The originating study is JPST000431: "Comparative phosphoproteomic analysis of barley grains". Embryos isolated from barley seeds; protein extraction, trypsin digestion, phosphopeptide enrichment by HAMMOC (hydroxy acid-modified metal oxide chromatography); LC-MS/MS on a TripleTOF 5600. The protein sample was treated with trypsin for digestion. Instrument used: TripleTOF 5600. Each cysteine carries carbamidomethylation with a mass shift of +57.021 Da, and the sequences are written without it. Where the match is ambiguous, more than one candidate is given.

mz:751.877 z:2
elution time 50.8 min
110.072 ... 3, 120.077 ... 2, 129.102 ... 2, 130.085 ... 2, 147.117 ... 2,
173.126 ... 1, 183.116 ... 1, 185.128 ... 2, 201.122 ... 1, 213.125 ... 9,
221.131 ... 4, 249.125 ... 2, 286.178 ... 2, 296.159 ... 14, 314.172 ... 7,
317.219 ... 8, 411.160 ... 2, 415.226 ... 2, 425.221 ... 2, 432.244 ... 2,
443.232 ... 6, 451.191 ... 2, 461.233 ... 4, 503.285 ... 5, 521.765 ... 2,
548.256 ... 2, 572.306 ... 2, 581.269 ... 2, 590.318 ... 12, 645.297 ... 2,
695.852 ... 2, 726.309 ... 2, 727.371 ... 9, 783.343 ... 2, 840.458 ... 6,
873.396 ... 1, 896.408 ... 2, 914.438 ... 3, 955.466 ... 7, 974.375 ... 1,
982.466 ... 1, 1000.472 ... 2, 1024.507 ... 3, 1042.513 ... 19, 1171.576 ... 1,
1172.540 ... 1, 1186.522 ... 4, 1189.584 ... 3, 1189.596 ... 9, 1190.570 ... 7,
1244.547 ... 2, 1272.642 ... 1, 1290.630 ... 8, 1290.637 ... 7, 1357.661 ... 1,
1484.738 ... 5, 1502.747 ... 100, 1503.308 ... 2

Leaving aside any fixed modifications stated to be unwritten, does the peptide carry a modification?
Yes, it has acetylation on the N-terminus.

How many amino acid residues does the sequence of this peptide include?
Length: 14 residues.

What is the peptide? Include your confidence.
(ac)-AVTFSDLHSADGLK
P(correct): 0.99
Next best: none

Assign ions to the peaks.
precursor = 1502.747, y10 = 1042.513, b3-H2O = 296.159, y6 = 590.318, y7 = 727.371, b2 = 213.125, y12 = 1290.630, y3 = 317.219, y9 = 955.466, b3 = 314.172, y8 = 840.458, b4-H2O = 443.232, y5 = 503.285, b11 = 1186.522, b4 = 461.233, y10-H2O = 1024.507, y11 = 1189.584, imm H = 110.072, y6-H2O = 572.306, internal TF = 249.125, y1-H2O = 129.102, y4 = 432.244, b6-H2O = 645.297, a3 = 286.178, internal HSAD = 411.160, y1-NH3 = 130.085, b9 = 1000.472, a2 = 185.128, y4-NH3 = 415.226, y10 2+ = 521.765, b9-H2O = 982.466, internal VT = 201.122, y11-H2O = 1171.576, y11-NH3 = 1172.540, y12-H2O = 1272.642

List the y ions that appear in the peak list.
y3, y4, y5, y6, y7, y8, y9, y10, y11 and y12.

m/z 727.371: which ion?
What appears at m/z 727.371 is y7, namely the last 7 residues (HSADGLK), charge 1+.